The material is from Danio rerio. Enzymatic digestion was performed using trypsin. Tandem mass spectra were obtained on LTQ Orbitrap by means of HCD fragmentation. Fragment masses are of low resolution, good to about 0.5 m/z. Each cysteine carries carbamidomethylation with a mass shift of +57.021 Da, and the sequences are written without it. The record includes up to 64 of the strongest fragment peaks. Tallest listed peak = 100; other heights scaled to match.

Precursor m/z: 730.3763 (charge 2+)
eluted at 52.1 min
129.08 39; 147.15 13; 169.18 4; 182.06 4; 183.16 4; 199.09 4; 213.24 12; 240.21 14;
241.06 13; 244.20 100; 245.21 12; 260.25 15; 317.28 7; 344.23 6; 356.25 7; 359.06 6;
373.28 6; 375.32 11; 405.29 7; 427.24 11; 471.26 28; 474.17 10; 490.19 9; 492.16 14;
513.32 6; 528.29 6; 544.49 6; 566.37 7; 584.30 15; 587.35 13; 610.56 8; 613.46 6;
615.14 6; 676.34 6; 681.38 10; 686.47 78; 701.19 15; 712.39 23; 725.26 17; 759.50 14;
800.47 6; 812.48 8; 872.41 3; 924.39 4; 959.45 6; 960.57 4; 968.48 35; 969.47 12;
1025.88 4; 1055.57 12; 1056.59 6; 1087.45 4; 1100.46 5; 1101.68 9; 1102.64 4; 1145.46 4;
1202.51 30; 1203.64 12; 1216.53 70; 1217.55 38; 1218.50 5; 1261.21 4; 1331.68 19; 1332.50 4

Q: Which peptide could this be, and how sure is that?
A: KEFSPAVNLDDPK
Confidence in the match: 0.99

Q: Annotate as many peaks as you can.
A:
mz,ion
129.08,y1-H2O
147.15,y1
240.21,b2-H2O
244.20,y2
359.06,y3
405.29,b3
427.24,y8-H2O^2
474.17,y4 or b4-H2O
492.16,b4
528.29,y10^2
587.35,y5
701.19,y6
759.50,b7
800.47,y7
968.48,y9
969.47,y9 13C
1055.57,y10
1056.59,y10 13C
1101.68,b10
1102.64,b10 13C
1202.51,y11
1203.64,y11 13C
1216.53,b11
1217.55,b11 13C
1331.68,y12
1332.50,y12 13C

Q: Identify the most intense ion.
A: At m/z 244.20: y2, corresponding to the last 2 residues (PK), charge 1+.

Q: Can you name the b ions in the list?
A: b3, b4, b7, b10 and b11.